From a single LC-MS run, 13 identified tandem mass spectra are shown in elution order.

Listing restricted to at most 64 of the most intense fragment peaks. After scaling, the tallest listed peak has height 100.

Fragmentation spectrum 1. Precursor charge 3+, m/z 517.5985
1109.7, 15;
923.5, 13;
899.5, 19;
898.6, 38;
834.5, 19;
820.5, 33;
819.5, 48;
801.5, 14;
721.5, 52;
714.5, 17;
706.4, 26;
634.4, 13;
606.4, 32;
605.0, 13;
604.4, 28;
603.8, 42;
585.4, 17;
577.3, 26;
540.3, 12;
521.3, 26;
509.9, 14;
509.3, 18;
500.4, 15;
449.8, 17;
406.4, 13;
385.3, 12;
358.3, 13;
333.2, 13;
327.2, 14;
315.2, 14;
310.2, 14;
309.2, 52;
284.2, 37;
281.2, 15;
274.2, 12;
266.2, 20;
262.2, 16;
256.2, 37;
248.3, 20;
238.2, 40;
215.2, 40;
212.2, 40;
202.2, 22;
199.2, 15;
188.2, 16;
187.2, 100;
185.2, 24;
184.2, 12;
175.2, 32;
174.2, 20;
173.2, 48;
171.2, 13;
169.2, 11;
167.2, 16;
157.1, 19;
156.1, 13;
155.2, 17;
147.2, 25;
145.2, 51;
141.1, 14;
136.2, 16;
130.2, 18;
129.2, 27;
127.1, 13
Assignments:
145.2: a2
173.2: b2
603.8: y11++
898.6: y8
284.2: y2
256.2: b3-H2O
129.2: y1-H2O
521.3: b6-H2O
147.2: y1
266.2: y2-H2O
899.5: y8 isotope
155.2: b2-H2O
585.4: y5
714.5: y6
449.8: y8++
199.2: y3++
1109.7: y10
327.2: b7++ or b4-H2O
801.5: y7
634.4: b13++
274.2: b3
Proposed sequence: ATTAPPNPSETSLHK
Certainty: 99%

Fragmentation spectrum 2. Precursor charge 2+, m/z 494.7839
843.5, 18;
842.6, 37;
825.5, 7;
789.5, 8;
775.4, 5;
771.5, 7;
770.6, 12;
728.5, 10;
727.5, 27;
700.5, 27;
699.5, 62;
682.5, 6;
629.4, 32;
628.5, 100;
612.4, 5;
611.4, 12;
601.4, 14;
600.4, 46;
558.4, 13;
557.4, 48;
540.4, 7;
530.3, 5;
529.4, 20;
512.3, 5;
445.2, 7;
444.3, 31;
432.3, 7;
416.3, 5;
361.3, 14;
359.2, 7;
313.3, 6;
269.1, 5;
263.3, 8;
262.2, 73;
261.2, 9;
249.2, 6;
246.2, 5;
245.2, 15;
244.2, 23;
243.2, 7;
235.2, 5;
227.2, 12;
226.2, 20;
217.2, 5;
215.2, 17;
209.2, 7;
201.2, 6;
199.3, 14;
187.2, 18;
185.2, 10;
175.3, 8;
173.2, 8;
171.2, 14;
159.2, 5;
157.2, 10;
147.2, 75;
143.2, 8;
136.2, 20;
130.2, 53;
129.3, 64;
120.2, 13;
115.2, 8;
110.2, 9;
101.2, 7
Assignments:
628.5: b6
147.2: y1
262.2: y2
129.3: a1
557.4: b5
842.6: b8
629.4: b6 isotope
444.3: b4
727.5: b7
244.2: y2-H2O
529.4: a5
843.5: b8 isotope
361.3: y3
558.4: b5 isotope
611.4: b6-NH3
728.5: b7 isotope
540.4: b5-NH3
825.5: b8-NH3
432.3: y4
445.2: b4 isotope
313.3: b3
416.3: a4
612.4: b6-NH3 isotope
775.4: y7
Proposed sequence: RGVMLAVDK
Certainty: 99%

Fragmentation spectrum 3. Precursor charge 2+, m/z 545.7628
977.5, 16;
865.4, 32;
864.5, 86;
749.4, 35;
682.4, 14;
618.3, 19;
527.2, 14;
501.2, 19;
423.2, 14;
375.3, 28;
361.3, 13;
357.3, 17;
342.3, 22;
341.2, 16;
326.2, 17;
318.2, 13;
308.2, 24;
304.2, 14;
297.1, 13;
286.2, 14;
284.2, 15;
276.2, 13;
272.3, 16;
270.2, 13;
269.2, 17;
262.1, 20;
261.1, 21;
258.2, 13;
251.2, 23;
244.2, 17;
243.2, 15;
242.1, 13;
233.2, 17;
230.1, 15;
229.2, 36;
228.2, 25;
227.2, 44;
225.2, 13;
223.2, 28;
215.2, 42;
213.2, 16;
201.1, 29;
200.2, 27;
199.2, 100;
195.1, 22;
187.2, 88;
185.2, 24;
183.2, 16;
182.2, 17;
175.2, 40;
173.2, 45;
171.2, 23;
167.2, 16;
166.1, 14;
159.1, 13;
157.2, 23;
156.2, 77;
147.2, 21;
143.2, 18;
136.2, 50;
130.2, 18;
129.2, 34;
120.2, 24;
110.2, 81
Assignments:
199.2: a2
864.5: y7
227.2: b2
175.2: y1
749.4: y6
865.4: y7 isotope
375.3: y3
342.3: b3
618.3: y5
977.5: y8
304.2: y2
286.2: y2-H2O
Proposed sequence: LLDMNEAER
Certainty: 99%

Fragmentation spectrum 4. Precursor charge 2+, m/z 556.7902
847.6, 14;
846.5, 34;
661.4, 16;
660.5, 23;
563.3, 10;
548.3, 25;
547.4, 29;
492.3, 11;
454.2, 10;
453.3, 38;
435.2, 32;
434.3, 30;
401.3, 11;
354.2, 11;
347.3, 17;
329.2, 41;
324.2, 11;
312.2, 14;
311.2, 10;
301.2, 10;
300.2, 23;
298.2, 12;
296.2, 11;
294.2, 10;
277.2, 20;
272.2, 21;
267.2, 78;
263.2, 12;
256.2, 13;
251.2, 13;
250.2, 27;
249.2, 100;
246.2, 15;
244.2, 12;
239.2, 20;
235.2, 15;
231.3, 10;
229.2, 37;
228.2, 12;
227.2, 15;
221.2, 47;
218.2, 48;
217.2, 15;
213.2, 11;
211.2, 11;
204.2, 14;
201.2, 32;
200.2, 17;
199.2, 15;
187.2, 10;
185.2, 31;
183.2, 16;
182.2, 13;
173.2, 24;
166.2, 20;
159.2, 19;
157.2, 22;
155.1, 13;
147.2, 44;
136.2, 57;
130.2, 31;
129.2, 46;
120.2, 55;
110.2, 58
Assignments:
249.2: b2-H2O
267.2: b2
110.2: immonium H
218.2: y2
129.2: y1-H2O
147.2: y1
453.3: b3
846.5: y7
435.2: b3-H2O
434.3: y4
547.4: y5
660.5: y6
239.2: a2
159.2: immonium W
200.2: y2-H2O
347.3: y3
847.6: y7 isotope
454.2: b3 isotope
Proposed sequence: EHWILSEAK
Certainty: 99%

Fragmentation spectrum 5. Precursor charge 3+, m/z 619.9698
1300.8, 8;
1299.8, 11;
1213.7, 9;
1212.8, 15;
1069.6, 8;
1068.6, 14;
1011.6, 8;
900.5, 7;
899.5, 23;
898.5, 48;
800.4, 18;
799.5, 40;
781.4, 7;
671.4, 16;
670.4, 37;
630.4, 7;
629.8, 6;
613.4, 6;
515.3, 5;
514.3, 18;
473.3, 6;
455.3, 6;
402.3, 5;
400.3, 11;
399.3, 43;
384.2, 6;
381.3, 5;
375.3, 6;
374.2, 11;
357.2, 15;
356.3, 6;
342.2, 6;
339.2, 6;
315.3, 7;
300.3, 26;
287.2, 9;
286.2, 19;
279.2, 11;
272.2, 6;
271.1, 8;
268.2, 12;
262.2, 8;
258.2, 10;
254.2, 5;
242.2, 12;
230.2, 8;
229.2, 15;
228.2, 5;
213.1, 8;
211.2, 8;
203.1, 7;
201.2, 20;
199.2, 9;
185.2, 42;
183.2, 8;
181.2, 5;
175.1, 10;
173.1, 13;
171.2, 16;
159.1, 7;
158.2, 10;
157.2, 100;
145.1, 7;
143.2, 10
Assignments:
157.2: a2
898.5: y8
399.3: y3
185.2: b2
799.5: y7
670.4: y6
300.3: b3
899.5: y8 isotope
514.3: y4
800.4: y7 isotope
671.4: y6 isotope
1212.8: y12
357.2: y10+++
1068.6: y10
400.3: y3 isotope
1299.8: y13
175.1: y1
1213.7: y12 isotope
262.2: y2
1011.6: y9
1069.6: y10 isotope
1300.8: y13 isotope
781.4: y7-H2O
613.4: y5
381.3: y3-H2O
515.3: y4 isotope
Proposed sequence: ALDSTASGSGIVEGVDHSR
Certainty: 99%

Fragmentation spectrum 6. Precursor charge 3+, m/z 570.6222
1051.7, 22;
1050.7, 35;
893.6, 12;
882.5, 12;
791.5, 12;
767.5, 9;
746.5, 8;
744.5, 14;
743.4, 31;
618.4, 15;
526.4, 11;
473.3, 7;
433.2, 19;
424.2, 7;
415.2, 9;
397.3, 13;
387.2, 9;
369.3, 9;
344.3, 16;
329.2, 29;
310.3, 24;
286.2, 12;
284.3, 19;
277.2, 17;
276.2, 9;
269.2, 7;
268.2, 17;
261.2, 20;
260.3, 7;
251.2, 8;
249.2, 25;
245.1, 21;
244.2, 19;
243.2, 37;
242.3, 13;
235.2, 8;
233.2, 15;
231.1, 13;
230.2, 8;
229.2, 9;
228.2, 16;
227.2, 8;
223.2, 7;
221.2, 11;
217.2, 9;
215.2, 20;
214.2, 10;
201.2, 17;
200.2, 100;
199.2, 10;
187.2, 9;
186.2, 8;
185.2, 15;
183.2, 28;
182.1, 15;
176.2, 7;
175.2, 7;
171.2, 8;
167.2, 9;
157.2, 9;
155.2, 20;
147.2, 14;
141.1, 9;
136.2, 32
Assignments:
200.2: a2
243.2: y2-NH3
1050.7: y9
1051.7: y9 isotope
228.2: b2
147.2: y1
397.3: y3
882.5: y7
526.4: y4
199.2: y3++
767.5: y6
260.3: y2
Proposed sequence: NLPSTM(ox)PADLQEHIK
Certainty: 99%

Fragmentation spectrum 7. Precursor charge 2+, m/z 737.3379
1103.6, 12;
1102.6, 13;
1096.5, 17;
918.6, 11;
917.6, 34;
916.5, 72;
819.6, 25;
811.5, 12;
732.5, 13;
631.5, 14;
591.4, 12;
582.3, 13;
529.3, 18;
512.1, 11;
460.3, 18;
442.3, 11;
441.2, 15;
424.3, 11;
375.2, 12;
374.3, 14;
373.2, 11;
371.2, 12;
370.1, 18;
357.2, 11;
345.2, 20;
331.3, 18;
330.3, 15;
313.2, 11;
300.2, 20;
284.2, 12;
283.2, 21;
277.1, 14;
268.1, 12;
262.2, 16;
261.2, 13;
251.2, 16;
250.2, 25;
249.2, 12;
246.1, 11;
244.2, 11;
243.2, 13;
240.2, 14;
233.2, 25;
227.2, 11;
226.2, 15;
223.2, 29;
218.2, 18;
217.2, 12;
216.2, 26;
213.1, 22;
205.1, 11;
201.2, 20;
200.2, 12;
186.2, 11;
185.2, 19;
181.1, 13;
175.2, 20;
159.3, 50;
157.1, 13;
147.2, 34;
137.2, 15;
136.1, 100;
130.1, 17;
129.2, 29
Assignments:
147.2: y1
129.2: y1-H2O
223.2: a2
233.2: b2-H2O
201.2: y2-NH3
218.2: y2
460.3: y4
331.3: y3
591.4: y5
200.2: y2-H2O
313.2: y3-H2O
Proposed sequence: YSQGGFENMELAK
Certainty: 99%

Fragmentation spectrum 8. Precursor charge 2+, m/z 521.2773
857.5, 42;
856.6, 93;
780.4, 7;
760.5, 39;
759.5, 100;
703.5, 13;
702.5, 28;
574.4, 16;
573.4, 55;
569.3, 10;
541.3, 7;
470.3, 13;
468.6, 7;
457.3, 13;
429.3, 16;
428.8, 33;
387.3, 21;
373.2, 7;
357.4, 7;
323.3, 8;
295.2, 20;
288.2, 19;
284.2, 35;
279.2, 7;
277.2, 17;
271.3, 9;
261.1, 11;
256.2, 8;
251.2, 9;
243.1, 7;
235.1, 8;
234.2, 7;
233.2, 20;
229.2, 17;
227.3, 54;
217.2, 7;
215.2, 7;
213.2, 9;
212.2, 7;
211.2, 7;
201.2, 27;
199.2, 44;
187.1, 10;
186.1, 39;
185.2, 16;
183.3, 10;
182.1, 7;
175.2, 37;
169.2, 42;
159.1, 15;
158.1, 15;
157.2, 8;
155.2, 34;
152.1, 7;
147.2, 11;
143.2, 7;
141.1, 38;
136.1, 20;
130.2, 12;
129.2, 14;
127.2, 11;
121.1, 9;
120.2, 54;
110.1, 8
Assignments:
759.5: y6
856.6: y7
573.4: y4
857.5: y7 isotope
169.2: b2-NH3
760.5: y6 isotope
186.1: b2
175.2: y1
428.8: y7++
702.5: y5
387.3: y3
288.2: y2
574.4: y4 isotope
158.1: a2 or y1-NH3
159.1: immonium W
703.5: y5 isotope
271.3: y2-NH3
157.2: y1-H2O
323.3: b4-NH3
Proposed sequence: ANPGEWVLR
Certainty: 99%

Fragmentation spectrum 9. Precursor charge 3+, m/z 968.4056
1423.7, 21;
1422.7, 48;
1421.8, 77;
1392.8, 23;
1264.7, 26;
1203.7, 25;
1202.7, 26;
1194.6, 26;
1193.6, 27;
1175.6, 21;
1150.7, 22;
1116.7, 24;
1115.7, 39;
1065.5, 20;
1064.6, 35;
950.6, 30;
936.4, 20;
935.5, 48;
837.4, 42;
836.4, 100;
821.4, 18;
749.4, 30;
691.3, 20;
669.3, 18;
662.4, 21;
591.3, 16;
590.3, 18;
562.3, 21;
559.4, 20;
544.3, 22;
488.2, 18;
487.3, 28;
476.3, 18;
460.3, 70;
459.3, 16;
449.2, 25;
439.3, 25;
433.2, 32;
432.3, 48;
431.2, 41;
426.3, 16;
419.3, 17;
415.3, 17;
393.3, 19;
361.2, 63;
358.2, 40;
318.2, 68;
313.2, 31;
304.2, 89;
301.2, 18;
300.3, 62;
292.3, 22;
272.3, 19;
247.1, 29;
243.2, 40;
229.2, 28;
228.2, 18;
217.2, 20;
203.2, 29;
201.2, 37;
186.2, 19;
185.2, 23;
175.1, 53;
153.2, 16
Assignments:
836.4: y7
304.2: y2
1421.8: y12
318.2: b3
175.1: y1
1422.7: y12 isotope
935.5: y8
837.4: y7 isotope
431.2: b4-H2O
1064.6: y9
749.4: y6
203.2: b2
1193.6: y10
1194.6: y10 isotope
449.2: b4
1392.8: y25-H2O++
185.2: b2-H2O
544.3: b5-H2O
1175.6: y10-H2O
562.3: b5
662.4: y5
936.4: y8 isotope
1065.5: y9 isotope
691.3: b6
419.3: y3
Proposed sequence: TTDMIETTSTDTNAPMEEVSSNEDER
Certainty: 99%

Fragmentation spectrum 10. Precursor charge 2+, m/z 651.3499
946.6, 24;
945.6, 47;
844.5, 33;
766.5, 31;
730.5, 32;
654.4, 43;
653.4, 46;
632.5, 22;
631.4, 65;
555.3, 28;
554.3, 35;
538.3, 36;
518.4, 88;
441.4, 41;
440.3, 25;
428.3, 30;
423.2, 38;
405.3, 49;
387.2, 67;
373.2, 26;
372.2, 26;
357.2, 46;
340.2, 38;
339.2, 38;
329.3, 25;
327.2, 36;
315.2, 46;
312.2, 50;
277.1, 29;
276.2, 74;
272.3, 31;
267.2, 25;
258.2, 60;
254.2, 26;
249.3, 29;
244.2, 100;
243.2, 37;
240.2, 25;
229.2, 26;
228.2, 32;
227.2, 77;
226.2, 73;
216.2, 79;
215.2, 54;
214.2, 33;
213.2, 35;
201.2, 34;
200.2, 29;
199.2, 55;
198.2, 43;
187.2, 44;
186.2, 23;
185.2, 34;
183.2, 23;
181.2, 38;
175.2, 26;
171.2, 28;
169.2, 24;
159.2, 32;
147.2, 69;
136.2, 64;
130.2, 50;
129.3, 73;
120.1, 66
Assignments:
244.2: b2
518.4: y4
216.2: a2
276.2: y2
226.2: b2-H2O
147.2: y1
631.4: y5
405.3: y3
945.6: y8
357.2: b3
653.4: b6-H2O
340.2: b3-NH3
339.2: b3-H2O
554.3: b5-H2O
844.5: y7
730.5: y6
766.5: b7-H2O
440.3: b4-H2O
329.3: a3
946.6: y8 isotope
632.5: y5 isotope
Proposed sequence: QDITNVILEEK
Certainty: 99%

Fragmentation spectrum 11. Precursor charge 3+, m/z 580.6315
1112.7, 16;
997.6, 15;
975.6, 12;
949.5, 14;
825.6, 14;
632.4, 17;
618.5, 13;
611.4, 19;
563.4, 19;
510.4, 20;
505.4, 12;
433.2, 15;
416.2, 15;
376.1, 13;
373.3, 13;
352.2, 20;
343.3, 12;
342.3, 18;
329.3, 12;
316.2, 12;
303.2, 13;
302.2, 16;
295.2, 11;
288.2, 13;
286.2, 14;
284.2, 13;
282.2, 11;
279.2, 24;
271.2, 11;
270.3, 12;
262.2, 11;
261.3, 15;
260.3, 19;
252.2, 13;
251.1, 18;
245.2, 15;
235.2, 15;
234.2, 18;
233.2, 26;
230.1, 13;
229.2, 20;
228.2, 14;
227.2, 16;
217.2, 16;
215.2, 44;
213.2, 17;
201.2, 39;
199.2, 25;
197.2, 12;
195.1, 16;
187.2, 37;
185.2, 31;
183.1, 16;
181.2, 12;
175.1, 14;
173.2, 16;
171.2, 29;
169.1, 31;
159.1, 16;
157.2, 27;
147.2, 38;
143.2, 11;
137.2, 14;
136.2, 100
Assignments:
215.2: b2
147.2: y1
187.2: a2 or y3++
510.4: y4
260.3: y2
611.4: y5
1112.7: y10
997.6: y9
825.6: y7
373.3: y3
329.3: b3
197.2: b2-H2O
Proposed sequence: VDNPTTDGDTLTHLLK
Certainty: 99%

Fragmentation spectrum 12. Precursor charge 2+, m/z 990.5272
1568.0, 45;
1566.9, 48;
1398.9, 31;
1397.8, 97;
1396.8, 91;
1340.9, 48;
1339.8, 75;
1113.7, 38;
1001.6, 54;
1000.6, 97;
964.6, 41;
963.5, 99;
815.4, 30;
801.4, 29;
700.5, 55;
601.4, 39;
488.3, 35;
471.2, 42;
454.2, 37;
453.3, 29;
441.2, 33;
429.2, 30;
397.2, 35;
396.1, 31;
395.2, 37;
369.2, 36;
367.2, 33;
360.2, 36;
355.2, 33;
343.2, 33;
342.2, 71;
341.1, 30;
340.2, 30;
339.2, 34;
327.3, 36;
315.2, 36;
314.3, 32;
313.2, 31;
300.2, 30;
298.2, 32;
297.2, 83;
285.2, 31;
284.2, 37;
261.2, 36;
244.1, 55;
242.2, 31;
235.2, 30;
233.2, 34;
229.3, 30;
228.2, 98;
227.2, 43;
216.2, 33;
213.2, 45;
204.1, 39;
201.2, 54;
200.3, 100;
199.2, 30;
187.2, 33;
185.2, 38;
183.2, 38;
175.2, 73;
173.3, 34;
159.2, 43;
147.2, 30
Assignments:
200.3: a2
228.2: b2
1000.6: y9
1397.8: y13 isotope
1396.8: y13
1339.8: y12
175.2: y1
342.2: y3-H2O
700.5: y6
1001.6: y9 isotope
1340.9: y12 isotope
1566.9: y15
1568.0: y15 isotope
471.2: b5
601.4: y5
1113.7: y10
315.2: b3
360.2: y3
488.3: y4
397.2: b4-NH3
815.4: y7
453.3: b5-H2O
Proposed sequence: NISVGLGPEIGQDVLQANR
Certainty: 99%

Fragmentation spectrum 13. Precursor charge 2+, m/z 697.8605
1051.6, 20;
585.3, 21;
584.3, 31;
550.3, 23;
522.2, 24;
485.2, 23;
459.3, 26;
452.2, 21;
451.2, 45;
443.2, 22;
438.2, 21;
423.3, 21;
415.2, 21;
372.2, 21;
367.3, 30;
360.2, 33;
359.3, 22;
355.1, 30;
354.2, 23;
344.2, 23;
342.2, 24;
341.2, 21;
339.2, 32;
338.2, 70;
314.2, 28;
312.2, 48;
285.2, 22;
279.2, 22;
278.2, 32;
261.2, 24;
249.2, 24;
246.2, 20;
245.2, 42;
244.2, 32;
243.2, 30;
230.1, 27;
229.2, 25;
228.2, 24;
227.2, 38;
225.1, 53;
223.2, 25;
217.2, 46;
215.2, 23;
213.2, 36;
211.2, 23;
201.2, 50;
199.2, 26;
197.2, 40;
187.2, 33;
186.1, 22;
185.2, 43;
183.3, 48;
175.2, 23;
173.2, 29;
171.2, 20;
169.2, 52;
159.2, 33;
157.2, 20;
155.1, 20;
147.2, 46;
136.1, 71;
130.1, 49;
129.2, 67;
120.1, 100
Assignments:
129.2: y1-H2O
147.2: y1
217.2: a2
245.2: b2
227.2: b2-H2O
360.2: y3
459.3: b4 or y4
229.2: y2-NH3
342.2: y3-H2O
344.2: b3
1051.6: y10
Proposed sequence: FPVDMAGFAVNVK
Certainty: 99%

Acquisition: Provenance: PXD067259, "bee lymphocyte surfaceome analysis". The sample is from Apis mellifera. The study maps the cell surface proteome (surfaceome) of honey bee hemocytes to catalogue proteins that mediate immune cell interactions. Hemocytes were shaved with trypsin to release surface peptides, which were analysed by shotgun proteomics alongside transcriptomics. Hemolymph hemocytes pelleted, washed with EDTA-DPBS or EDTA-ABC, cell-surface shaving with trypsin 1 h at 37°C, supernatant further digested 16 h, Omix tip cleanup; nano LC (uPAC column) on Orbitrap Exploris 240, 60 min DDA shotgun. Sample conditions: material: hemocytes; extract: cell-surface tryptic shaving peptides. Digestion protease: trypsin. Fragmentation by HCD; spectra measured on Orbitrap Exploris 240. MS2 resolution: low (0.5 m/z tolerance).